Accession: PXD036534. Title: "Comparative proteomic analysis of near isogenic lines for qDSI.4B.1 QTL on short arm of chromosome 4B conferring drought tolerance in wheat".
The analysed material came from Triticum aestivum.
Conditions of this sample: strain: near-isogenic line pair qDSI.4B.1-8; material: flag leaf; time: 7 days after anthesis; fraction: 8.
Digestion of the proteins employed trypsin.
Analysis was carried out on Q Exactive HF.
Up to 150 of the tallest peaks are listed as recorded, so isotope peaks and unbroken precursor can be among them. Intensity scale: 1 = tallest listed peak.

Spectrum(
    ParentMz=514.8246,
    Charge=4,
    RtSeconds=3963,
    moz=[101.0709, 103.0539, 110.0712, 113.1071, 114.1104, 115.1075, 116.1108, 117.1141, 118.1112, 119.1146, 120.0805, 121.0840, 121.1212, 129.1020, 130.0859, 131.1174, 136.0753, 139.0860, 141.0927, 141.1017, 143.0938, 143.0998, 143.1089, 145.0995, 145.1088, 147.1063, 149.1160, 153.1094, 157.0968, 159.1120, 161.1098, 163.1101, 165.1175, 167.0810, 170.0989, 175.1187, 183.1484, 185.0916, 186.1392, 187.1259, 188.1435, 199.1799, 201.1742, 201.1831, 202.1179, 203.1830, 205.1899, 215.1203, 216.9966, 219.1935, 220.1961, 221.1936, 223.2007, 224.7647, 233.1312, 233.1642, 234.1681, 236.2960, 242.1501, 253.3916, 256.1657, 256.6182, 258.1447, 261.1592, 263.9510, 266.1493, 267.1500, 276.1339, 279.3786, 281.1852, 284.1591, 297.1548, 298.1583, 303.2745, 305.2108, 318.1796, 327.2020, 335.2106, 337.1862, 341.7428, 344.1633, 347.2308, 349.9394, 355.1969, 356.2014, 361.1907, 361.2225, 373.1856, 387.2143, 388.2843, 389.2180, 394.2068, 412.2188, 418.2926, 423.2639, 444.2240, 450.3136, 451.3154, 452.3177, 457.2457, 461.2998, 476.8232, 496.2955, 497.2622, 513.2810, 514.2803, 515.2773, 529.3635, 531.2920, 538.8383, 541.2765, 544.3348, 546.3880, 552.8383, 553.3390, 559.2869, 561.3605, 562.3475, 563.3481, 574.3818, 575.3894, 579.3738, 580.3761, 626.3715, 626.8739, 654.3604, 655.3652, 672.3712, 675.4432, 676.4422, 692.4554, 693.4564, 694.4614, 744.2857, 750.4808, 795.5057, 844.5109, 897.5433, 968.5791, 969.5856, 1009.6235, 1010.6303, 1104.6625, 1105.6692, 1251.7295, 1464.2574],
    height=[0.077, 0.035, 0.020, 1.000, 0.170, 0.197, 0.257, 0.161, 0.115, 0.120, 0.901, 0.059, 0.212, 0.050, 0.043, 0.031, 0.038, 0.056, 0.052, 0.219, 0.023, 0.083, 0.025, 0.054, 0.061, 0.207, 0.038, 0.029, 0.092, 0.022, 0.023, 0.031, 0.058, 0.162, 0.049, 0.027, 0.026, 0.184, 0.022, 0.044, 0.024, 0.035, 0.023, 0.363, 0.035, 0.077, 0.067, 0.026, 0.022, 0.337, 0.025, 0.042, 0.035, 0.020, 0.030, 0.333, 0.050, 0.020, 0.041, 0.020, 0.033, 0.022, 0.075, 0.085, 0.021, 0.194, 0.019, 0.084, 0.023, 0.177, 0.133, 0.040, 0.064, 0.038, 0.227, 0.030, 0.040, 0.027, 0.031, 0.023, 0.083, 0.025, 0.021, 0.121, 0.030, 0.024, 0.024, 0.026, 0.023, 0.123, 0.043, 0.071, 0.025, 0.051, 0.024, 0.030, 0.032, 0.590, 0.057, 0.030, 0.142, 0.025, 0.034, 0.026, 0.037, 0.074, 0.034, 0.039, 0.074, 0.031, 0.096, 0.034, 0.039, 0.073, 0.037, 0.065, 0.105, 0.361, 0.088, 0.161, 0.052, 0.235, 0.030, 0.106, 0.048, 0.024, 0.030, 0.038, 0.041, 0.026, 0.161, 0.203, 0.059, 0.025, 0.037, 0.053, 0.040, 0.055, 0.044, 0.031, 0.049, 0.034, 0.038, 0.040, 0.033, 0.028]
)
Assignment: FLK[iTRAQ8plex]PSVAGFLLQK[iTRAQ8plex]
Match confidence: 0.99
Lower-ranked matches: nothing close
Chemical formula: C85[13C]14H162N22[15N]2O22 | Mass error: -0.6 ppm | Explained intensity: 49% | Backbone bonds with an ion: 8 of 12 | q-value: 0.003 | Order not shown by the fragments: F1-L2, P4-A7
Fragment ions:
  101.0709 immonium Q
  113.1071 reporter ion
  114.1104 reporter ion
  115.1075 reporter ion
  116.1108 reporter ion
  117.1141 reporter ion
  118.1112 reporter ion
  119.1146 reporter ion
  121.1212 reporter ion
  233.1642 a2
  234.1681 a2 M+1
  258.1447 int. SVA
  261.1592 b2
  266.1493 int. PSV-18
  267.1500 int. PSV-18 M+1
  276.1339 int. AGF
  284.1591 int. PSV
  305.2108 whole tag
  318.1796 int. GFL
  347.2308 b3^2
  355.1969 int. PSVA
  356.2014 int. PSVA M+1
  389.2180 int. AGFL
  412.2188 int. PSVAG
  451.3154 y1
  452.3177 y1 M+1
  552.8383 b8^2
  553.3390 b8^2 M+1
  559.2869 int. PSVAGF
  561.3605 y2-18
  562.3475 y2-17
  563.3481 y2-17 M+1
  579.3738 y2
  580.3761 y2 M+1
  626.3715 b9^2
  626.8739 b9^2 M+1
  675.4432 b3-18
  676.4422 b3-18 M+1
  692.4554 y3
  693.4564 b3
  694.4614 b3 M+1
  1009.6235 y6
  1010.6303 y6 M+1
  1104.6625 b8
  1105.6692 b8 M+1
  1251.7295 b9